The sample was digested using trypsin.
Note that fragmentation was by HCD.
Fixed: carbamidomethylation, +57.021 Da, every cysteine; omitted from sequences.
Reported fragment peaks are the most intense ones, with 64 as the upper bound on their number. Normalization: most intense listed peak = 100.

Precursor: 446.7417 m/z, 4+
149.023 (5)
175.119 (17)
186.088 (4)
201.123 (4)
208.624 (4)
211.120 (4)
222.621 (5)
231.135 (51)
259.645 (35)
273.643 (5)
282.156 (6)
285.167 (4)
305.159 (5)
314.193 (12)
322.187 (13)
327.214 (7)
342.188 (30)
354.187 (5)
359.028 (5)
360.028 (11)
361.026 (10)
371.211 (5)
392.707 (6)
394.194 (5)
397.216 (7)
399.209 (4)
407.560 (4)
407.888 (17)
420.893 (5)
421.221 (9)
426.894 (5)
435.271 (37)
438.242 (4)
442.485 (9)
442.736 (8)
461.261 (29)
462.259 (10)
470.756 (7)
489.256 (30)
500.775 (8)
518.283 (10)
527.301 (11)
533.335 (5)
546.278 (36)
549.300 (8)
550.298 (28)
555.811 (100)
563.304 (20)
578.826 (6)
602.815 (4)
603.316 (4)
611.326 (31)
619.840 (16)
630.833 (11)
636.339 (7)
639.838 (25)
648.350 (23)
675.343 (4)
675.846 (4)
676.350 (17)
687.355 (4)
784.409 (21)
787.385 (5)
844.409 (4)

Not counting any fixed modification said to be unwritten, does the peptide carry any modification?
Modified: yes (methylation on R2).

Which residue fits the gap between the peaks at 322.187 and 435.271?
Observed difference: 113.084. Matching residue: leucine or isoleucine (L/I). Residue mass: 113.084.

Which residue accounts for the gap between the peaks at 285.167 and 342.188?
The residue matching the gap of 57.021 is glycine (G), residue mass 57.021.

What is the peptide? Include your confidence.
GR(me)GGFGQGIRPHDIFR
Match confidence: almost certain

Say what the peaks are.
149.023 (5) [?]
175.119 (17) [y1]
186.088 (4) [internal-GQ]
201.123 (4) [?]
208.624 (4) [?]
211.120 (4) [b2-17]
222.621 (5) [?]
231.135 (51) [?]
259.645 (35) [?]
273.643 (5) [b6^2+]
282.156 (6) [?]
285.167 (4) [b3]
305.159 (5) [y2-17]
314.193 (12) [a4]
322.187 (13) [y2]
327.214 (7) [internal-GIR]
342.188 (30) [b4]
354.187 (5) [?]
359.028 (5) [?]
360.028 (11) [?]
361.026 (10) [?]
371.211 (5) [?]
392.707 (6) [y6^2+]
394.194 (5) [?]
397.216 (7) [?]
399.209 (4) [?]
407.560 (4) [?]
407.888 (17) [?]
420.893 (5) [?]
421.221 (9) [?]
426.894 (5) [?]
435.271 (37) [y3]
438.242 (4) [?]
442.485 (9) [parent-17^4+]
442.736 (8) [parent-17^4+ iso1]
461.261 (29) [a5]
462.259 (10) [?]
470.756 (7) [y7^2+]
489.256 (30) [b5]
500.775 (8) [b10^2+]
518.283 (10) [a6]
527.301 (11) [y8^2+]
533.335 (5) [?]
546.278 (36) [b6]
549.300 (8) [b11^2+]
550.298 (28) [y4]
555.811 (100) [y9^2+]
563.304 (20) [?]
578.826 (6) [?]
602.815 (4) [?]
603.316 (4) [?]
611.326 (31) [y10-17^2+]
619.840 (16) [y10^2+]
630.833 (11) [?]
636.339 (7) [?]
639.838 (25) [y11-17^2+]
648.350 (23) [y11^2+]
675.343 (4) [b13^2+]
675.846 (4) [b13^2+ iso1]
676.350 (17) [?]
687.355 (4) [y5]
784.409 (21) [y6]
787.385 (5) [?]
844.409 (4) [?]

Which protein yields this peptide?
Protein virilizer homolog (VIRMA, Q69YN4), residues 1625 to 1640.